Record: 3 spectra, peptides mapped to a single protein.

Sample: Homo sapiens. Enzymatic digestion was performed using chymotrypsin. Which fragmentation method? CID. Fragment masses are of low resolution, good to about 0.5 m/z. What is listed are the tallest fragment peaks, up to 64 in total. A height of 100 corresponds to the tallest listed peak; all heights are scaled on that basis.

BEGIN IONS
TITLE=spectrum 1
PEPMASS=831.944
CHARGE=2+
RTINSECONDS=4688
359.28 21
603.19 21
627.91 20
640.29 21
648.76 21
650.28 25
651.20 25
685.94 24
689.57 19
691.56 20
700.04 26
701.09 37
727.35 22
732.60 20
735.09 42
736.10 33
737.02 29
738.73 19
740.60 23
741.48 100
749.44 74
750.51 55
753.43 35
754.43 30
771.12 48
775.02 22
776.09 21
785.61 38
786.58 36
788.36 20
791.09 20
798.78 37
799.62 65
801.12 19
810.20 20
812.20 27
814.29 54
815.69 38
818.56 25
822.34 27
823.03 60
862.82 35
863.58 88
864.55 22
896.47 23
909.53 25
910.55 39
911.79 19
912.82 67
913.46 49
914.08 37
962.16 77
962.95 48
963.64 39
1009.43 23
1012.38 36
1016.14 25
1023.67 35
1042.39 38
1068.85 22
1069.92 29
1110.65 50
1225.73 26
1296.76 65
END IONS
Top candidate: SVVINQLRLSDAGQY, firm
Assignments: 1296.76 is b12, 823.03 is p-H2O(2+), 1110.65 is b10, 910.55 is b8, 753.43 is y7, 1023.67 is b9, 1225.73 is b11, 909.53 is y8, 640.29 is y6, 788.36 is y14(2+), 689.57 is y12(2+)

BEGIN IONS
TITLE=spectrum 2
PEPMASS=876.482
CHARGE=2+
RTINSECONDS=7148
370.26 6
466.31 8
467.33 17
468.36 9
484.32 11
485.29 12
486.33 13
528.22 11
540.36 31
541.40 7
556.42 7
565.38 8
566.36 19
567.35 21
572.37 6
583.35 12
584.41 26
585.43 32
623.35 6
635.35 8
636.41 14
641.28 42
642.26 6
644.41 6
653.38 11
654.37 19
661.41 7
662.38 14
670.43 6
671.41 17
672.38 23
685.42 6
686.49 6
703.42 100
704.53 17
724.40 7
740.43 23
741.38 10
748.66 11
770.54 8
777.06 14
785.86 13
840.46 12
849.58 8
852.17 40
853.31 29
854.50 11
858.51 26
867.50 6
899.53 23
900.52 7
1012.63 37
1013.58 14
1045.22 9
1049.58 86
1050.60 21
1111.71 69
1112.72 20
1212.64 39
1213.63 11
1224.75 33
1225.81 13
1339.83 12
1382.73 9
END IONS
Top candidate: KQIGLYPVLVIDSSGY, firm
Assignments: 703.42 is b6, 1049.58 is y10, 1111.71 is b10, 641.28 is y6, 1212.64 is y11, 1012.63 is b9, 1224.75 is b11, 540.36 is b5, 899.53 is b8, 740.43 is y7, 1050.60 is y10 13C, 1112.72 is b10 13C, 704.53 is b6 13C, 1013.58 is b9 13C, 1225.81 is b11 13C, 1339.83 is b12, 1213.63 is y11 13C, 528.22 is y5, 741.38 is y7 13C, 1382.73 is y13, 556.42 is b10(2+), 900.52 is b8 13C, 541.40 is b5 13C, 686.49 is b6-NH3, 685.42 is b6-H2O, 623.35 is y6-H2O, 370.26 is b3, 670.43 is b12(2+), 642.26 is y6 13C, 867.50 is p-H2O(2+)

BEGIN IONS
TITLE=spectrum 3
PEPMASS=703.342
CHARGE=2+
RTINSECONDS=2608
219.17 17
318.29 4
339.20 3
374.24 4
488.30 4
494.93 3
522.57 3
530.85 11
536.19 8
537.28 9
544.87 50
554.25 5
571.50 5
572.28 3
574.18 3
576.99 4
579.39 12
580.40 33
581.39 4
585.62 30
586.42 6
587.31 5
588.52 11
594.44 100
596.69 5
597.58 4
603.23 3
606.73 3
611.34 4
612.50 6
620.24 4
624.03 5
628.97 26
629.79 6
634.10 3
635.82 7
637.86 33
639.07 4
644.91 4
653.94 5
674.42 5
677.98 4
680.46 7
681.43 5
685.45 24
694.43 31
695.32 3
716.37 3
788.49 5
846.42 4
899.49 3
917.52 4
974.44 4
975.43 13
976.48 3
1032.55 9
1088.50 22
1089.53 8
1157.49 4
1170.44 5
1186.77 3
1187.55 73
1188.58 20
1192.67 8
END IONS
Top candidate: VNC(+57.02)DENSRLVSL, firm
Assignments: 594.44 is b10(2+), 1187.55 is b10, 544.87 is b9(2+), 637.86 is b11(2+), 694.43 is p-H2O(2+), 628.97 is b11-H2O(2+), 1088.50 is b9, 1188.58 is b10 13C, 219.17 is y2, 975.43 is b8, 1032.55 is y9, 1192.67 is y10, 1089.53 is b9 13C, 674.42 is y6, 653.94 is y11(2+), 788.49 is y7, 318.29 is y3, 917.52 is y8, 374.24 is b3, 899.49 is y8-H2O, 976.48 is b8 13C

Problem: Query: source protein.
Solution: Polymeric immunoglobulin receptor (PIGR, P01833).

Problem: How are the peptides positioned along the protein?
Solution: KQIGLYPVLVIDSSGY (167-182), SVVINQLRLSDAGQY (204-218), VNCDENSRLVSL (518-529).

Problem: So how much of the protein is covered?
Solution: 43 of 764 residues; coverage 6%.